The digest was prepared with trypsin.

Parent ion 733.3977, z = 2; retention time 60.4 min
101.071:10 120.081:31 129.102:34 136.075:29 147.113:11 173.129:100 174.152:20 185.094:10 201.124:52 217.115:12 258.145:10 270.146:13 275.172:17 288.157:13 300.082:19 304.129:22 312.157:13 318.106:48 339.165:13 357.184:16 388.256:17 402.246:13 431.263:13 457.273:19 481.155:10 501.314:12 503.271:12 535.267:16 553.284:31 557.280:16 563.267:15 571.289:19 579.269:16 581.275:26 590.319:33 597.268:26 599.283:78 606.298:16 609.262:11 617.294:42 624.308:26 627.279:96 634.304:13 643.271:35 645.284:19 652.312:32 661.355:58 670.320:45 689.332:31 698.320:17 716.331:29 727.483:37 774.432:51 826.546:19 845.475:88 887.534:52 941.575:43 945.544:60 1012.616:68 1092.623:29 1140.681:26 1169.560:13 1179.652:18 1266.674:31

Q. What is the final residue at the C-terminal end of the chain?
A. Lysine [K].

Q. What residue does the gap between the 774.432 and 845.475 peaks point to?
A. Gap of 71.043 observed, consistent with residue mass 71.037 for alanine (A).

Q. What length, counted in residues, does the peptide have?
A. Peptide length = 14 residues.

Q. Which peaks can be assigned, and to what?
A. y1 +K at 147.113, y2 +Q at 275.172, y3 +L at 388.256, y5 +SD at 590.319, y6 +A at 661.355, y7 +L at 774.432, y8 +A at 845.475, b2 +SL at 201.124, b3 +S at 288.157, y1-H2O at 129.102, y2-NH3 at 258.145, b3-H2O at 270.146, a2 at 173.129, internal FVAL at 431.263, imm(Q) at 101.071, imm(F) at 120.081

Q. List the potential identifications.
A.
1) SLSSFVALASDLQK (confidence 99%)

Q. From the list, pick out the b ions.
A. b2 and b3.

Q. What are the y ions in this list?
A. y1, y2, y3, y5, y6, y7 and y8.

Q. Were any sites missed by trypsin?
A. Count: 0.